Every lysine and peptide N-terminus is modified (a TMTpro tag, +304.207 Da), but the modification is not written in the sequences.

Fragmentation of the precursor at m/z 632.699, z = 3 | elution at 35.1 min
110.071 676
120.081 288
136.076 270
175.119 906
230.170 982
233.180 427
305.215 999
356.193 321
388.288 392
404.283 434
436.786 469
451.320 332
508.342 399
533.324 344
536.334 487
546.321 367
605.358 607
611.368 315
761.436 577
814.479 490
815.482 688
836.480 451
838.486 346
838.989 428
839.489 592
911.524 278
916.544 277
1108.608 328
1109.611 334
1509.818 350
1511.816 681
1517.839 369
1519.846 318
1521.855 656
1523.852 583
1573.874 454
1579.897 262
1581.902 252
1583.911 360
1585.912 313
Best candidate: VELDNM(+15.99)PLRGK
Conf.: 90%
Elemental formula: C70[13C]14H144N18[15N]4O24S; From protein: Non-POU domain-containing octamer-binding protein (NONO, Q15233); Residues: 127-137; Organism: Homo sapiens; Observed mass: 1895.075 Da
Peak annotations:
305.215,cleaved tag
761.436,b4+
404.283,b1+
508.342,y2+
533.324,b2+
451.320,y1+
611.368,prec-CH4SO+++

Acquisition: The sample was obtained from Homo sapiens. Conditions of this sample: strain: LNCaP; material: nuclear lysate. Peptides were produced with trypsin as the protease. Mass spectrometer: Orbitrap Exploris 480. Fragmentation method: HCD.